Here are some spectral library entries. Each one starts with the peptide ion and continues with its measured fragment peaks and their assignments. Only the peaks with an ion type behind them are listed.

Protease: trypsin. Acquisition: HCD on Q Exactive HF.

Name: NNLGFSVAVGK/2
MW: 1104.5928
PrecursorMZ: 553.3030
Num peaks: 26
120.081 246 immonium F
129.102 375 y1-H2O
130.087 66 y1-NH3
143.118 64 internal LG-CO
147.113 157 y1
171.113 113 internal LG
186.124 96 y2-H2O
187.108 63 y2-NH3
200.139 107 internal NL-CO
201.098 178 a2
204.134 432 y2
212.066 396 b2-NH3
228.135 65 internal NL
229.093 999 b2
258.145 80 internal SVA
292.130 56 internal GFS
303.203 275 y3
325.148 129 b3-NH3
342.176 227 b3
374.240 325 y4
382.171 75 b4-NH3
473.306 98 y5
560.340 293 y6
707.406 199 y7
764.429 688 y8
877.508 172 y9
Posterior probability: 99%

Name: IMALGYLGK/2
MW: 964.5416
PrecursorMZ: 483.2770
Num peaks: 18
129.102 482 y1-H2O
130.086 191 y1-NH3
136.075 573 immonium Y
147.113 343 y1
186.123 61 y2-H2O
204.134 310 y2
217.137 999 a2
242.150 146 internal ALG
245.131 295 b2
316.171 105 b3
317.218 335 y3
334.177 100 internal LGY
405.212 197 internal ALGY
480.282 82 y4
537.303 295 y5
650.387 209 y6
721.424 742 y7
852.463 318 y8
Posterior probability: 99%